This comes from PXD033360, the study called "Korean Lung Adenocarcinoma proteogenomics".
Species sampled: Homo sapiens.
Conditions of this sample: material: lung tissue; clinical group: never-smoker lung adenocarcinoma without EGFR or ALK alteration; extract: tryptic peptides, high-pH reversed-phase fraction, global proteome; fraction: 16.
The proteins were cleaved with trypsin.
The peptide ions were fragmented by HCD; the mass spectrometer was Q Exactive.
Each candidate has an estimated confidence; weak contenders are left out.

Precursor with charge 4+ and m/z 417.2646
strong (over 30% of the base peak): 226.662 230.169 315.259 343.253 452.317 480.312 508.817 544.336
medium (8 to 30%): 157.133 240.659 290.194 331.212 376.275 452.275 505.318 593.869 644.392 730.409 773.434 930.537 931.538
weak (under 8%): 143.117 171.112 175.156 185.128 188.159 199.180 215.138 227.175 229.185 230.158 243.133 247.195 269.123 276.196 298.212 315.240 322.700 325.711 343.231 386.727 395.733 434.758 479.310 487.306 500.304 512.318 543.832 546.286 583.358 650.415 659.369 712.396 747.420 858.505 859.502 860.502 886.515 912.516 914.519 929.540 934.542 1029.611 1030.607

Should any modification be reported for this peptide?
Yes: a TMT 6/10/11-plex tag on the N-terminus and a TMT 6/10/11-plex tag on K10.

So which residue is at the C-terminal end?
That is lysine (K).

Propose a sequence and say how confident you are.
#1 [+229.1629]-LHVAILEREK[+229.1629] | 99%

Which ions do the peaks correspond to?
143.12 int VA-CO | 157.13 int AI-CO | 171.11 int VA | 185.13 int AI | 199.18 int IL-CO | 215.14 int LE-CO | 227.18 int IL | 230.17 tag ion | 240.66 b2++ | 243.13 int LE | 290.19 b3++ | 298.21 int AIL | 315.26 a1 | 322.70 y3-NH3++ | 325.71 b4++ | 331.21 y3++ | 343.25 b1 | 376.28 y1 | 386.73 y4-H2O++ | 395.73 y4++ | 452.28 y5++ | 452.32 a2 | 480.31 b2 | 487.31 y2-H2O | 500.30 y6-NH3++ | 505.32 y2 | 508.82 y6++ | 512.32 int ILER | 544.34 y7++ | 593.87 y8++ | 644.39 y3-NH3 | 650.42 b4 | 773.43 y4-NH3 | 886.52 y5-NH3

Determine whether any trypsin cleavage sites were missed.
1 altogether: after R8.

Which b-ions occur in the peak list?
b1, b2, b3 and b4.

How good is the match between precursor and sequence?
Taking 417.2659 as the calculated m/z, the error equals -3.0 ppm.

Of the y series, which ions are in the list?
y1, y2, y3, y4, y5, y6, y7 and y8.